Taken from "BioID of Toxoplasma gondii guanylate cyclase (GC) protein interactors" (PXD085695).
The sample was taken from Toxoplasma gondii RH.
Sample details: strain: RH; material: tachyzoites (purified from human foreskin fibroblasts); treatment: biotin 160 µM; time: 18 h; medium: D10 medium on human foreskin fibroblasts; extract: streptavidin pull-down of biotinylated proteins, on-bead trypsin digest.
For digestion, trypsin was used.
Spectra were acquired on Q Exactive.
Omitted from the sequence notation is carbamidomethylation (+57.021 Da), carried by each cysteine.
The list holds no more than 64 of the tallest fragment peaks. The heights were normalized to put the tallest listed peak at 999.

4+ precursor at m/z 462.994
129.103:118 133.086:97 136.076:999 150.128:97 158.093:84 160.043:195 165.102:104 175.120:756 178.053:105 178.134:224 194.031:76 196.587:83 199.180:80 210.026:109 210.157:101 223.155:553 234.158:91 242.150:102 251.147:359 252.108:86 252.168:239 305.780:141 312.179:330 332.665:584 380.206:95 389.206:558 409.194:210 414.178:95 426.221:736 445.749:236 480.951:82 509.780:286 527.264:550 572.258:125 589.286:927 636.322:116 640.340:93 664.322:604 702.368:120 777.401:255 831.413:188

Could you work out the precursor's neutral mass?
Evaluating 4 × (m/z − 1.00728) gives 1847.947 Da.

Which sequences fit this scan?
HIFEHLLQEIYNHR (0.99)

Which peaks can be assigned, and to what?
- imm. Y, 136.076
- y4, 589.286
- y1, 175.120
- y3, 426.221
- b5, 664.322
- b5++, 332.665
- b6++, 389.206
- a2, 223.155
- b4, 527.264
- b2, 251.147
- y2, 312.179
- b8++, 509.780
- b6, 777.401
- b7++, 445.749
- y3-NH3, 409.194
- y6, 831.413
- y4-NH3, 572.258
- y5, 702.368
- internal LQ, 242.150
- b3-H2O, 380.206
- internal FEH, 414.178
- internal NH, 252.108
- y1-NH3, 158.093